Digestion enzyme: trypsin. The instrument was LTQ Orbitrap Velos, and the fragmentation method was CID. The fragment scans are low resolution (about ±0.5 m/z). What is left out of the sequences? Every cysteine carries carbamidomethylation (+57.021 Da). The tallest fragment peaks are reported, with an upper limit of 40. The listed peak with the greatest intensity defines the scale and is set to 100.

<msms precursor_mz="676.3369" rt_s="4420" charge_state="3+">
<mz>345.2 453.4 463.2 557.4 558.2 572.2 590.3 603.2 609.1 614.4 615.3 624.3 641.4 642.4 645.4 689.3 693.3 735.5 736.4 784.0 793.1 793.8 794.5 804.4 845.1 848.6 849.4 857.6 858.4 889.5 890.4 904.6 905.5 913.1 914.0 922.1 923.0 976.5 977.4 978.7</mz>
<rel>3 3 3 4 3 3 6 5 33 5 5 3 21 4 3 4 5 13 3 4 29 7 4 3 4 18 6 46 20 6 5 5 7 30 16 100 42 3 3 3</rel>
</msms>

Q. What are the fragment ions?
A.
mz,ion
590.3,y5
689.3,y6
804.4,y7
905.5,y8
976.5,y9
557.4,y10++
614.4,y11++
735.5,y13++
793.1,y14++
857.6,y15++
922.1,y16++
848.6,y15-H2O++
913.1,y16-H2O++
609.1,y16-H2O+++

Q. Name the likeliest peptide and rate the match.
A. {"ALEEDIENHATDVHQAVK(+8.01)": "99%"}

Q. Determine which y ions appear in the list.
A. y5, y6, y7, y8, y9, y10, y11, y13, y14, y15 and y16.

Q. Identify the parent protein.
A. Isoform 2 of Microtubule-actin cross-linking factor 1, isoforms 1/2/3/4/5 (MACF1, Q9UPN3-2), residues 3431 to 3448; it is shared, with other genes numbering 1.

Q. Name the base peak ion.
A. At m/z 922.1: y16++, corresponding to the last 16 residues (EEDIENHATDVHQAVK), charge 2+.